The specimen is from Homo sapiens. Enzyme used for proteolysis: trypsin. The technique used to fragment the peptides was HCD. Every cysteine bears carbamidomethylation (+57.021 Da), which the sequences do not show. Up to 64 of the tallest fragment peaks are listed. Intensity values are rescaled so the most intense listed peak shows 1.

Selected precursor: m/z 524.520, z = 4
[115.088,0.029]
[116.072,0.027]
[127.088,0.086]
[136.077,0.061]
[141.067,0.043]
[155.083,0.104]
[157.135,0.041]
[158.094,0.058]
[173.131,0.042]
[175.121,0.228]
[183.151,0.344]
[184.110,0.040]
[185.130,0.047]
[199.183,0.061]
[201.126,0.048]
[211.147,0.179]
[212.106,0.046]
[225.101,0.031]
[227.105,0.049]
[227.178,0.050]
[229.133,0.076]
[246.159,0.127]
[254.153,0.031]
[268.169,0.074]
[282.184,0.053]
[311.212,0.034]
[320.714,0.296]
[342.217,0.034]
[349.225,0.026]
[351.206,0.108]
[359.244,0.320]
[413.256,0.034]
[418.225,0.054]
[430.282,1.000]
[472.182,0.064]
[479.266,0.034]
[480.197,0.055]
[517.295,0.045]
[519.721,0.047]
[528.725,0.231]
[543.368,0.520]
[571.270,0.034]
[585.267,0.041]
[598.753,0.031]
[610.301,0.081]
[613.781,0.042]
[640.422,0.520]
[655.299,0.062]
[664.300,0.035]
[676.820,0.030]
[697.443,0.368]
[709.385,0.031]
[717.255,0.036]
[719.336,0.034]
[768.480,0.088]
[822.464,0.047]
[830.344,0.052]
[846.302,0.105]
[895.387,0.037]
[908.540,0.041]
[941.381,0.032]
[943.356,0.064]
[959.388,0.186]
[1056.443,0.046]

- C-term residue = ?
  Arginine, written R.

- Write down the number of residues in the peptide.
  It contains 20 residues.

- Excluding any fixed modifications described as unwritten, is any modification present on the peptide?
  Yes, it bears oxidation on M3.

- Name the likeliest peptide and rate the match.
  {"ISM[Oxidation]SHEEEPLGTAGPLALAR": "confident"}

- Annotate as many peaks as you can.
  127.088: int GP-CO | 155.083: int GP | 157.135: int LA-CO | 158.094: y1-NH3 | 173.131: a2 | 175.121: y1 | 183.151: int PL-CO | 185.130: int LA | 201.126: b2 | 211.147: int PL | 225.101: int SH | 227.105: int EP | 229.133: y2-NH3 | 246.159: y2 | 268.169: int PLG | 282.184: int PLA | 320.714: y6 2+ | 342.217: y3-NH3 | 349.225: y7 2+ | 359.244: y3 | 413.256: y4-NH3 | 430.282: y4 | 480.197: b8 2+ | 519.721: b9-H2O 2+ | 528.725: b9 2+ | 543.368: y5 | 585.267: b10 2+ | 613.781: b11 2+ | 640.422: y6 | 655.299: b12-H2O 2+ | 664.300: b12 2+ | 697.443: y7 | 768.480: y8 | 830.344: b7 | 895.387: b8-CH4SO | 908.540: y10-H2O | 941.381: b8-H2O | 959.388: b8 | 1056.443: b9

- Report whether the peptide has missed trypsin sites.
  Zero.

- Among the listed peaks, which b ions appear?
  b2, b7, b8, b9, b10, b11 and b12.